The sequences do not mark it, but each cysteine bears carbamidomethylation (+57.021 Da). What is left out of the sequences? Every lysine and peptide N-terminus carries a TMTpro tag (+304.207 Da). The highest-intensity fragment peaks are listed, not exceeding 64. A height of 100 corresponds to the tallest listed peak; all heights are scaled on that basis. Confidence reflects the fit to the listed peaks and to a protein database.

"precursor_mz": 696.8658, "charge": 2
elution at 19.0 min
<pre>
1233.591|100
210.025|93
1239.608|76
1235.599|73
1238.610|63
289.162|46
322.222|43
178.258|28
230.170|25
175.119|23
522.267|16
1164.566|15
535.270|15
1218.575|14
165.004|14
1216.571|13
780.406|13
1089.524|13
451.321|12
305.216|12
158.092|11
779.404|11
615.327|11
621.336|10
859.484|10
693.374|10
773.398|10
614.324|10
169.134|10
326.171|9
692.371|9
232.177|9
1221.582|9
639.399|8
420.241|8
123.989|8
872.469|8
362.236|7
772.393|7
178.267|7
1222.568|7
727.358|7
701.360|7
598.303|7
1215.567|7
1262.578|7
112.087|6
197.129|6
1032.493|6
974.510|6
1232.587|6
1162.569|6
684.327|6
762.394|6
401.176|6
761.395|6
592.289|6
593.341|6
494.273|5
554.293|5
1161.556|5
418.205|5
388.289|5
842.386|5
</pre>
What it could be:
1. GCVASPVEGGR: 0.99
Modified residues: only the fixed ones | Elemental formula: C51[13C]7H98N16[15N]2O19S | Theoretical neutral mass: 1391.7152 Da | Precursor error: +1.3 ppm | Intensity explained: 20% | Backbone bonds with an ion: 8 of 10 | Protein: Synaptopodin-2 (Synpo2, Q91YE8) | Order not fixed by the main ion series: P6-V7
Peaks accounted for:
- immonium R-NH3, 112.087
- y_1-NH3, 158.092
- y_1, 175.119
- y_3, 289.162
- intact tag, 305.216
- b_1, 362.236
- y_4-NH3, 401.176
- y_4, 418.205
- a_2, 494.273
- b_2, 522.267
- a_3, 593.341
- y_6, 614.324
- b_3, 621.336
- y_7-NH3, 684.327
- b_4, 692.371
- y_7, 701.360
- b_5-H2O, 761.395
- y_8, 772.393
- b_5, 779.404
Further peaks fit a co-eluting peptide: DDGYSTK (2+, m/z 697.38): y_1 451.321, b_2 535.270, b_3 592.289, y_3 639.399, b_5 842.386, y_5 859.484, y_6 974.510

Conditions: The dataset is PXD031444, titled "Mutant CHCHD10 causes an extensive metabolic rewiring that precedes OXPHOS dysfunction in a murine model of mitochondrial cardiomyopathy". Organism(s): Mus musculus. Sample details: material: heart. Proteins were digested with trypsin. Recorded with HCD fragmentation (instrument: Orbitrap Fusion Lumos).